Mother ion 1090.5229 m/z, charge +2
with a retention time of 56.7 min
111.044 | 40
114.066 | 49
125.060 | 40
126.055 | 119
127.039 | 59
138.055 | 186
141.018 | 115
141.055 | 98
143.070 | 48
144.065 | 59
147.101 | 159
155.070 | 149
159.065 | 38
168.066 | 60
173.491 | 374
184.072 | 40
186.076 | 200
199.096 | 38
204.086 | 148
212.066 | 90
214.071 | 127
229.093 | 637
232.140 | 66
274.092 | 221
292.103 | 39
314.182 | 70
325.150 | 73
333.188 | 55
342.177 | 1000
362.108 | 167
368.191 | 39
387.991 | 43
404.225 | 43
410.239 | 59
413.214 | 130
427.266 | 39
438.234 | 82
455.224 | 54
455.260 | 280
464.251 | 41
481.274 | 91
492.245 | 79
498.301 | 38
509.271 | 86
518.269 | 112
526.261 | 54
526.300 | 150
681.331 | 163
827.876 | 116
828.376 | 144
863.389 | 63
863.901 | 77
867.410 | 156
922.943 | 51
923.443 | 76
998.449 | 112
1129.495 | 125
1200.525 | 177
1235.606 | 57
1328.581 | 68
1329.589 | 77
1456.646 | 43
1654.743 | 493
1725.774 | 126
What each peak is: {"232.140": "y2 +GR", "333.188": "y3 +T", "404.225": "y4 +A", "518.269": "y5 +N", "681.331": "y6 +Y", "867.410": "y7 +W", "998.449": "y8 +M", "1129.495": "y9 +M", "1200.525": "y10 +A", "1328.581": "y11 +Q", "1456.646": "y12 +Q", "1654.743": "y14 +PT", "827.876": "y14^2", "1725.774": "y15 +A", "863.389": "y15^2", "229.093": "b2 +NN", "342.177": "b3 +L", "455.260": "b4 +L", "526.300": "b5 +A", "212.066": "b2-17", "325.150": "b3-17", "438.234": "b4-17", "509.271": "b5-17", "314.182": "a3", "427.266": "a4", "498.301": "a5", "455.224": "int PTQQ", "526.261": "int PTQQA", "828.376": "y14^2+i", "1329.589": "y11+i"}
First choice: NNLLAPTQQAMMWYNATGR
ID confidence: firm
Mods: none
Formula: C94H146N28O28S2
Monoisotopic mass: 2179.0303 Da
Mass error: +0.4 ppm
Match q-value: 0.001
Order taken from the database: P6-T7, G18-R19

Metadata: The sample: organism: Homo sapiens; material: urine; clinical group: healthy; extract: strong anion exchange enriched chondroitin sulfate glycopeptides. Protein digestion was performed with trypsin. The measurements used Orbitrap Fusion as the mass spectrometer and HCD for fragmentation.